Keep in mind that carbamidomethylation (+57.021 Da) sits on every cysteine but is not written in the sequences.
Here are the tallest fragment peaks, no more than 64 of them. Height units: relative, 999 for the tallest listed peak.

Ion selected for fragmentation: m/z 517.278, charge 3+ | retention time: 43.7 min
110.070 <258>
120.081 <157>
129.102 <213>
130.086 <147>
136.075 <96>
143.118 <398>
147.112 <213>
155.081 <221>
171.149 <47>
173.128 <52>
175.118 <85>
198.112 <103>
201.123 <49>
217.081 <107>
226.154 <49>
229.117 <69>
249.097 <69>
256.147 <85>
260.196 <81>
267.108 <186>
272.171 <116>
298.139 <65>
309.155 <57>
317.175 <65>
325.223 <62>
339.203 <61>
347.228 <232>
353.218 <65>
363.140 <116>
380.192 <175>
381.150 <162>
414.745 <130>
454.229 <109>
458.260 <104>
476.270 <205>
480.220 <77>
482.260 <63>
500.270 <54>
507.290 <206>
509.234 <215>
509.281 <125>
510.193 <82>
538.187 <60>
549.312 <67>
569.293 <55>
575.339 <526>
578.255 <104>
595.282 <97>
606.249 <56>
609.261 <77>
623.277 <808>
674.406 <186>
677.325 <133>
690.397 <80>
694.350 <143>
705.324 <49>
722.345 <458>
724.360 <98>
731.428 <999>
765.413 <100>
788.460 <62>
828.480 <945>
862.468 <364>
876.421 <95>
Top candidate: LEHENVPGVVESLK, probability 99%
Cleavages seen: 11 of 13
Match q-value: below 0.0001
Organism: Schistosoma mansoni
Measured neutral mass: 1548.812 Da
Order not shown by the fragments: L1-H3
Fragment assignments: 110.070 [Imm-H], 129.102 [y1-H2O], 130.086 [y1-NH3], 147.112 [y1], 155.081 [PG internal], 173.128 [SL-CO internal], 201.123 [SL internal], 217.081 [ES internal], 229.117 [VE internal], 249.097 [EH-H2O internal], 260.196 [y2], 267.108 [EH internal], 347.228 [y3], 353.218 [VPGV internal], 363.140 [HEN-H2O internal], 380.192 [b3], 381.150 [HEN internal], 414.745 [y8 2+], 458.260 [y4-H2O], 476.270 [y4], 480.220 [HENV internal], 482.260 [PGVVE internal], 509.234 [b4], 510.193 [EHEN internal], 569.293 [PGVVES internal], 575.339 [y5], 595.282 [a5], 606.249 [b5-NH3], 623.277 [b5], 674.406 [y6], 694.350 [a6], 705.324 [b6-NH3], 722.345 [b6], 731.428 [y7], 828.480 [y8], 876.421 [b8]

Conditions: Species sampled: Schistosoma mansoni. The digest was prepared with trypsin. The instrument used was Q Exactive HF.